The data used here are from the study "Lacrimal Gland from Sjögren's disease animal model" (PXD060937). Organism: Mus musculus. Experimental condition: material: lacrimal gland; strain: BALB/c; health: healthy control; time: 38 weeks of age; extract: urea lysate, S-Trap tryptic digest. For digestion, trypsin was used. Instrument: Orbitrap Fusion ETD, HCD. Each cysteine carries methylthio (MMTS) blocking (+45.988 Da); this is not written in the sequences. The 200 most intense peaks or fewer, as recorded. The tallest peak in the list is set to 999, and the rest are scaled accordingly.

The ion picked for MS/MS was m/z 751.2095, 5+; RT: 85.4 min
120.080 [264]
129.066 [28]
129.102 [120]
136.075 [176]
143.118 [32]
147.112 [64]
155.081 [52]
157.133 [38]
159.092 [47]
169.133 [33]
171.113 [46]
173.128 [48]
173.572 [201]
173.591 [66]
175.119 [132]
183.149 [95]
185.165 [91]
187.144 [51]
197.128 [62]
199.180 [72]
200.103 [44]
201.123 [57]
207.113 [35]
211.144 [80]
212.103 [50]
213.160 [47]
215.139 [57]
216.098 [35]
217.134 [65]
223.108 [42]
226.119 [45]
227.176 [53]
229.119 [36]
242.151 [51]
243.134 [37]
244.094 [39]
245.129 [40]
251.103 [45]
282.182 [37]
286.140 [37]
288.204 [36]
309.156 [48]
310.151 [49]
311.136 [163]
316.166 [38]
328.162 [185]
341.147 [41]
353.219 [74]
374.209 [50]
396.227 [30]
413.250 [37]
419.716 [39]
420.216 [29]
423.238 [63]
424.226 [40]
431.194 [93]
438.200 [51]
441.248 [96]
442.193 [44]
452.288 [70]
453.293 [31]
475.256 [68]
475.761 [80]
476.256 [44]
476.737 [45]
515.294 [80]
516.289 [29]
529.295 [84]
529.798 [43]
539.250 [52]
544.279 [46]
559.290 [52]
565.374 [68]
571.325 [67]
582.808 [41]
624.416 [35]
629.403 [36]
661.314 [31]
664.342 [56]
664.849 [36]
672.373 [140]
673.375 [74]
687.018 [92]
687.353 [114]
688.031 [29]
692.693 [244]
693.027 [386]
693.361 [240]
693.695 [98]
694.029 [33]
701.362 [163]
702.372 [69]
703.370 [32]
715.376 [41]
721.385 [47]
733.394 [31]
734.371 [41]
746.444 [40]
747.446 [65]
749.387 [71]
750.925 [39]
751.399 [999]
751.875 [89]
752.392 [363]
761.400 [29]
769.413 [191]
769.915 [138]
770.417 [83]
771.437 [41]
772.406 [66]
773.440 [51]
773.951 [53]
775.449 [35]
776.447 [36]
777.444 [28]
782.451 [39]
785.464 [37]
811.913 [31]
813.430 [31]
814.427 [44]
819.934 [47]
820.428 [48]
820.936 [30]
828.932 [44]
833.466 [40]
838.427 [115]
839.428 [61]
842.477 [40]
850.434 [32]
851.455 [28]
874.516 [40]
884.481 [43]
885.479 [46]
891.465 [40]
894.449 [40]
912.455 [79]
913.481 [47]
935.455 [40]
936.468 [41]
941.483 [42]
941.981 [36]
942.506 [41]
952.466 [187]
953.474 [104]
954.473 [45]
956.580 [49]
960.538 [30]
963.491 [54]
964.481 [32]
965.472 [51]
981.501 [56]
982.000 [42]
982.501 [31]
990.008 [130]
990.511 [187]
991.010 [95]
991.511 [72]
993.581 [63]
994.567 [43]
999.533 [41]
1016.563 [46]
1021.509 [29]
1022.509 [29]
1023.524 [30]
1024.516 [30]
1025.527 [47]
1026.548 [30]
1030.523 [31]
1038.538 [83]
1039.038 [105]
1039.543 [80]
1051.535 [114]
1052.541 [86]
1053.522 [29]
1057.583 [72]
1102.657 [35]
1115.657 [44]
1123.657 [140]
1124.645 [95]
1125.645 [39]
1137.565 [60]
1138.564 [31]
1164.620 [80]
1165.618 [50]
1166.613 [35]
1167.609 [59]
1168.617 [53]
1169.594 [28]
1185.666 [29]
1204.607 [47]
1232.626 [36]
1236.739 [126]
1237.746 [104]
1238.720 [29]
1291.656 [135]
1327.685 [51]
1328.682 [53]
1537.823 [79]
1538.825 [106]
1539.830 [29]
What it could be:
  QAQIPLAAVIKPFADIPPNETPLYLVNHGESGPVR: 90%
Modifications: none | Calculated monoisotopic mass: 3751.0097 Da | Error: +0.4 ppm | Intensity explained: 45% | Order not fixed by the main ion series: Q1-A2, P5-D15, N19-E20, P22-L23, G29-E30, S31-V34
Labelled peaks: 120.080 = immonium F, 136.075 = immonium Y, 175.119 = y1, 200.103 = b2, 242.151 = int AAV, 282.182 = int PLA, 309.156 = int PPN, 310.151 = b3-H2O, 311.136 = b3-NH3, 316.166 = int PFA, 328.162 = b3, 341.147 = int PNE, 353.219 = int PLAA, 374.209 = int PLY, 419.716 = y8²⁺, 420.216 = y8²⁺ 13C, 423.238 = b4-H2O, 424.226 = b4-NH3, 431.194 = int PFAD, 438.200 = int PPNE, 441.248 = b4, 442.193 = int PNET, 452.288 = int QIPL, 453.293 = int QIPL 13C, 475.256 = int TPLY, 476.256 = int TPLY 13C, 476.737 = y9²⁺, 515.294 = y5, 539.250 = int PPNET, 544.279 = int PFADI, 565.374 = int PLAAVI, 582.808 = y11²⁺, 664.342 = y12²⁺, 664.849 = y12²⁺ 13C, 692.693 = y19³⁺, 693.027 = y19³⁺ 13C, 693.361 = y19³⁺ 13C2, 693.695 = y19³⁺ 13C3, 701.362 = y7, 769.413 = y14²⁺, 769.915 = y14²⁺ 13C, 770.417 = y14²⁺ 13C2, 773.440 = b15-H2O²⁺, 775.449 = b8-H2O, 782.451 = b15²⁺, 819.934 = y15²⁺, 838.427 = y8, 839.428 = y8 13C, 874.516 = b9-H2O, 941.483 = y17²⁺, 941.981 = y17²⁺ 13C, 952.466 = y9, 953.474 = y9 13C, 954.473 = y9 13C2, 981.501 = y18-NH3²⁺, 982.000 = y18-NH3²⁺ 13C, 982.501 = y18-NH3²⁺ 13C2, 990.008 = y18²⁺, 990.511 = y18²⁺ 13C, 991.010 = y18²⁺ 13C2, 991.511 = y18²⁺ 13C3, 1038.538 = y19²⁺, 1039.038 = y19²⁺ 13C, 1039.543 = y19²⁺ 13C2, 1051.535 = y10, 1052.541 = y10 13C, 1057.583 = b20²⁺, 1164.620 = y11, 1165.618 = y11 13C, 1166.613 = y11 13C2, 1327.685 = y12, 1328.682 = y12 13C, 1537.823 = y14, 1538.825 = y14 13C, 1539.830 = y14 13C2